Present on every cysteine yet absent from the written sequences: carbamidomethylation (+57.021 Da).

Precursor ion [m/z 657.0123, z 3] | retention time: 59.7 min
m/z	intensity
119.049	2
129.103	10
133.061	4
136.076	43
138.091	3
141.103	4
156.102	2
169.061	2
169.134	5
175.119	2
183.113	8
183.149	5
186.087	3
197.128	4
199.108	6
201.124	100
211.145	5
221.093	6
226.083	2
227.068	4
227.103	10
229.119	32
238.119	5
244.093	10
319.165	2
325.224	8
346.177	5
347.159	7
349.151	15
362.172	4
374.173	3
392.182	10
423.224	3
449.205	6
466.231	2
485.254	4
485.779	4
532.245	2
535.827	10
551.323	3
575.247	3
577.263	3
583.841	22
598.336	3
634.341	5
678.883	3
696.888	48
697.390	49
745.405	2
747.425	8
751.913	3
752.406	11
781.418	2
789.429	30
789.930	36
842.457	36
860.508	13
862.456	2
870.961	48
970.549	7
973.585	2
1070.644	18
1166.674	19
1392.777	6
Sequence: DLYGQPEPVKPFLFYR (confidence 0.99)
Theoretical neutral mass: 1968.0145 Da; Share of listed intensity explained: 79%; Organism: Homo sapiens; Order not fixed by the main ion series: D1-L2, P6-E7, P8-V9, F14-Y15
Peak identities:
119.049	2	?
129.103	10	?
133.061	4	?
136.076	43	Y immonium
138.091	3	?
141.103	4	?
156.102	2	?
169.061	2	?
169.134	5	internal-PV-CO
175.119	2	y(1)
183.113	8	?
183.149	5	?
186.087	3	internal-GQ
197.128	4	internal-PV
199.108	6	internal-PE-CO
201.124	100	a(2)
211.145	5	?
221.093	6	internal-YG
226.083	2	?
227.068	4	?
227.103	10	internal-PE
229.119	32	b(2)
238.119	5	?
244.093	10	?
319.165	2	?
325.224	8	internal-PVK
346.177	5	?
347.159	7	?
349.151	15	internal-YGQ
362.172	4	?
374.173	3	b(3)-H2O
392.182	10	b(3)
423.224	3	internal-PEPV
449.205	6	b(4)
466.231	2	?
485.254	4	y(3)
485.779	4	y(7)^2+
532.245	2	?
535.827	10	?
551.323	3	internal-PEPVK
575.247	3	?
577.263	3	b(5)
583.841	22	y(9)^2+
598.336	3	y(4)
634.341	5	?
678.883	3	?
696.888	48	y(11)^2+
697.390	49	y(11)^2+ isotope
745.405	2	y(5)
747.425	8	?
751.913	3	y(12)-H2O^2+
752.406	11	y(12)-NH3^2+
781.418	2	?
789.429	30	y(13)^2+
789.930	36	y(13)^2+ isotope
842.457	36	y(6)
860.508	13	?
862.456	2	?
870.961	48	y(14)^2+
970.549	7	y(7)
973.585	2	?
1070.644	18	?
1166.674	19	y(9)
1392.777	6	y(11)

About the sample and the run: The analysed material came from Homo sapiens. Note that fragmentation was by HCD.